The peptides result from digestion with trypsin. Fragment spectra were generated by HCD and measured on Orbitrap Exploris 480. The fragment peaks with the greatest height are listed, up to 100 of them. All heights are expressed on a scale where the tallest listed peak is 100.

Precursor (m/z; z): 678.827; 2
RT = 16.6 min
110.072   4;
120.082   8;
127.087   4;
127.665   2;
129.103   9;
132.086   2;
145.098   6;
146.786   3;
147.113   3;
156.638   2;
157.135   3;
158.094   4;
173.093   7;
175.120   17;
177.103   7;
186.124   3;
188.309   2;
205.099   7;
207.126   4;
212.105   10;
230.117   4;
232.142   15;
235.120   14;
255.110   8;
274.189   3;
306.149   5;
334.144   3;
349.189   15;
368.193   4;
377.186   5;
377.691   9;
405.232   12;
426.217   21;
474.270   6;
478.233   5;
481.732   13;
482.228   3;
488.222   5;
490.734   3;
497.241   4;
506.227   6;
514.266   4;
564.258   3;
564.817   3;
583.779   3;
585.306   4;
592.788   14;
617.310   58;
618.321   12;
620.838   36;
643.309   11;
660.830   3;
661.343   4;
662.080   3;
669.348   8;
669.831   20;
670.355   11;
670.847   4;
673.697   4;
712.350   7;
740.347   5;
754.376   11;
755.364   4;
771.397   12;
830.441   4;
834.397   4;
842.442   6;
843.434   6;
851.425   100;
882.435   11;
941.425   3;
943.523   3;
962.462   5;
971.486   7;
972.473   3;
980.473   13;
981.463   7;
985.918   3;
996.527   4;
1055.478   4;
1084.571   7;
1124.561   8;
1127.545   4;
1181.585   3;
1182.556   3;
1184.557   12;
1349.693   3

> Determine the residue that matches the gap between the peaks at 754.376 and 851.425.
gap=97.049; residue=proline (P); residue mass=97.053

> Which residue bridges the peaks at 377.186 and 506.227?
The spacing of 129.041 matches glutamate (E), whose residue mass is 129.043.

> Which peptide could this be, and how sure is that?
  ATGFEPHPDMVR, very high

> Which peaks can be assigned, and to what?
H immonium: 110.072
F immonium: 120.082
a(2): 145.098
y(1)-NH3: 158.094
b(2): 173.093
y(1): 175.120
GF-CO internal: 177.103
GF internal: 205.099
PH-CO internal: 207.126
b(3)-H2O: 212.105
b(3): 230.117
PH internal: 235.120
y(2): 274.189
TGF internal: 306.149
GFE internal: 334.144
a(4): 349.189
b(4): 377.186
y(6)++: 377.691
y(3): 405.232
y(7)++: 426.217
a(5): 478.233
y(8)-H2O++: 481.732
y(8)-NH3++: 482.228
b(5)-H2O: 488.222
y(8)++: 490.734
b(5): 506.227
y(9)++: 564.258
y(10)-H2O++: 583.779
y(10)++: 592.788
y(5): 617.310
y(11)++: 643.309
prec-H2O++: 669.831
a(7): 712.350
b(7): 740.347
y(6): 754.376
y(7)-NH3: 834.397
y(7): 851.425
y(8)-H2O: 962.462
y(8): 980.473
y(9): 1127.545
b(11): 1182.556
y(10): 1184.557

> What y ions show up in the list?
y1, y2, y3, y5, y6, y7, y8, y9, y10 and y11.

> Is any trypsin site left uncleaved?
Zero.